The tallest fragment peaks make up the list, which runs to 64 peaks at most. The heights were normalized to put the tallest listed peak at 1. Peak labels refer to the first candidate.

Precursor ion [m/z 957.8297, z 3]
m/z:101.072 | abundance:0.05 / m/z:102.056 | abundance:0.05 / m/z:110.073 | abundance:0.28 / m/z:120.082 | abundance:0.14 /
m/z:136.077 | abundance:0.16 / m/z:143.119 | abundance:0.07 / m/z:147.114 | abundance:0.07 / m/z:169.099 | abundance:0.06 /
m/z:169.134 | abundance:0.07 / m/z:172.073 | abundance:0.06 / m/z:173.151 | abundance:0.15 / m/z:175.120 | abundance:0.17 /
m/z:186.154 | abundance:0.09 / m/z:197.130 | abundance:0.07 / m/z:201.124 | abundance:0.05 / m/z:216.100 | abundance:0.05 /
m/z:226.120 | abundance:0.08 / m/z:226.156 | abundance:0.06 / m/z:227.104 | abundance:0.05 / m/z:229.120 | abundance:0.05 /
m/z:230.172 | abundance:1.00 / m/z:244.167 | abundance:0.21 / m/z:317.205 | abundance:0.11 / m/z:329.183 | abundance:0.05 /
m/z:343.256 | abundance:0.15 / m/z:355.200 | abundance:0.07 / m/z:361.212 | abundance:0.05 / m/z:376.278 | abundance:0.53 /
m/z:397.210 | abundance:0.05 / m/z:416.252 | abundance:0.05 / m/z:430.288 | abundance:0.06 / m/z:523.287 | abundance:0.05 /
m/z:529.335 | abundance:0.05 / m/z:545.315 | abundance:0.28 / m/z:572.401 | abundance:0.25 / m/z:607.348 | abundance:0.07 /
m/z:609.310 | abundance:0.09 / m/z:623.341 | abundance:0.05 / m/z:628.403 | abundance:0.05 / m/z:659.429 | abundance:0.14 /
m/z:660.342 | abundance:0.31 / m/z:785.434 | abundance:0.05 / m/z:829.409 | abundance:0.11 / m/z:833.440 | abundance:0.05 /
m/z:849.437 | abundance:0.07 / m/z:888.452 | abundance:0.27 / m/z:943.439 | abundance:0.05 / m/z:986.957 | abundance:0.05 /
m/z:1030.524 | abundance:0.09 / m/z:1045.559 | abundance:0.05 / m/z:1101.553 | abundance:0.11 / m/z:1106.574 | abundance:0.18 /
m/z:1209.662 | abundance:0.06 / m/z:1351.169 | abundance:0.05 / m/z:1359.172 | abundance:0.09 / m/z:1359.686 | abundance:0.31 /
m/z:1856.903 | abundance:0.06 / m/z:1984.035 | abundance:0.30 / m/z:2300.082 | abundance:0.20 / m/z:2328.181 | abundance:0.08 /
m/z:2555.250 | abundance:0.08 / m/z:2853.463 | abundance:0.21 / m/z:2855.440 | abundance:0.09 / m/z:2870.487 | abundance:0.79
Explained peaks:
| m/z | ion |
|---|---|
| 136.077 | imm. Y |
| 216.100 | internal-SAG |
| 230.172 | cleaved tag |
| 317.205 | b(1) |
| 329.183 | internal-SAGL |
| 355.200 | internal-GLSP |
| 376.278 | y(1) |
| 430.288 | b(2) |
| 545.315 | b(3) |
| 572.401 | y(3) |
| 659.429 | y(4) |
| 660.342 | b(4) |
| 829.409 | y(14)(2+) |
| 888.452 | b(6) |
| 1030.524 | b(8) |
| 1101.553 | b(9) |
| 1106.574 | y(20)(2+) |
| 1209.662 | y(10) |
| 1984.035 | y(18) |
| 2300.082 | b(21) |
| 2555.250 | y(23) |
First choice: [TMT6plex]-SLDDLDAAAINGNYAESAGLSPVK[TMT6plex] and a sodium ion in place of a proton (+21.982 Da), position not fixed by the fragments
Assignment confidence: 0.90
Protein: Lipoprotein (H16_A0813, Q0KDG1)
Position in protein: 186-209
Observed mass: 2870.467 Da

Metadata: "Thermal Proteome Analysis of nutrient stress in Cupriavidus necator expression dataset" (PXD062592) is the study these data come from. Taxonomy: Cupriavidus necator H16. The peptides result from digestion with trypsin. The measurements were made on Q Exactive. Charge deconvolution was applied to those fragments whose charge was readable.